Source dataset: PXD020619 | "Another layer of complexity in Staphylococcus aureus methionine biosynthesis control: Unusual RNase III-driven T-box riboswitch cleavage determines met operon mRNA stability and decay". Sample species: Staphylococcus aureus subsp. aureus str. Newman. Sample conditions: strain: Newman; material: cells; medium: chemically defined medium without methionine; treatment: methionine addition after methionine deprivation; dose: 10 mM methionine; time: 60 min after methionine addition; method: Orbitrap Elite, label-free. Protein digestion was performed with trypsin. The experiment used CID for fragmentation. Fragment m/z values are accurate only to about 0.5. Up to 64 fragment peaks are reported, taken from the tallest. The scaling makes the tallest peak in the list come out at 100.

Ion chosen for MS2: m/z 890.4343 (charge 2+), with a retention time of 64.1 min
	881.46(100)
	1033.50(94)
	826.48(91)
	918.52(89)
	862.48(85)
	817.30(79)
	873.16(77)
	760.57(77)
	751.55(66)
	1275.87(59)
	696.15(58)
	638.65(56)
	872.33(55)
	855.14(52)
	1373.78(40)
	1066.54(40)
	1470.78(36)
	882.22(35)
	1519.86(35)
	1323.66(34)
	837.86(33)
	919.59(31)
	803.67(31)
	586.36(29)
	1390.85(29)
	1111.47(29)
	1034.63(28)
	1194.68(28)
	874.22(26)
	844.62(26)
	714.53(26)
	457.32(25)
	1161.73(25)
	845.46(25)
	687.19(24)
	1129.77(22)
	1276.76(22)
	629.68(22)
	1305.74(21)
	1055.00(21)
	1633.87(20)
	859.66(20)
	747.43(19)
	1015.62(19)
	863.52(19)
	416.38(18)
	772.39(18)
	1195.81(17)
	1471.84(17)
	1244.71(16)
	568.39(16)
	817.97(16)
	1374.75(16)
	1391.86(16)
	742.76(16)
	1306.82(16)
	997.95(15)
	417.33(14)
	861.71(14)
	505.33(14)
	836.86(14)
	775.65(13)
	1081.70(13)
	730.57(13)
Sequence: FIEDNKN[+0.9840]GFKEFYK 0.98
Mods: deamidation on N7 | Elemental formula: C84H118N18O25 | Mass error: +1.4 ppm | Share of listed intensity explained: 58% | Cleavages seen: 11 of 13 | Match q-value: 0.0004 | Source protein: Ketol-acid reductoisomerase (NADP(+)) (ilvC, A6QIQ2) | Position in protein: 290-303 | Species: Staphylococcus aureus | Precursor neutral mass: 1778.854 Da
Peaks accounted for: 457.32 (y3), 586.36 (y4), 714.53 (y5), 918.52 (y7), 1033.50 (y8), 1161.73 (y9), 1275.87 (y10), 638.65 (y10 2+), 1390.85 (y11), 696.15 (y11 2+), 1519.86 (y12), 760.57 (y12 2+), 505.33 (b4), 747.43 (b6), 862.48 (b7), 1066.54 (b9), 1194.68 (b10), 1323.66 (b11), 1470.78 (b12), 1633.87 (b13), 568.39 (y4-H2O), 1015.62 (y8-H2O), 1305.74 (b11-H2O), 817.30 (y13 2+ or b13 2+), 881.46 (p-H2O 2+), 863.52 (b7 isotope), 1034.63 (y8 isotope), 1195.81 (b10 isotope), 1276.76 (y10 isotope), 1306.82 (b11-H2O isotope), 1391.86 (y11 isotope), 1471.84 (b12 isotope)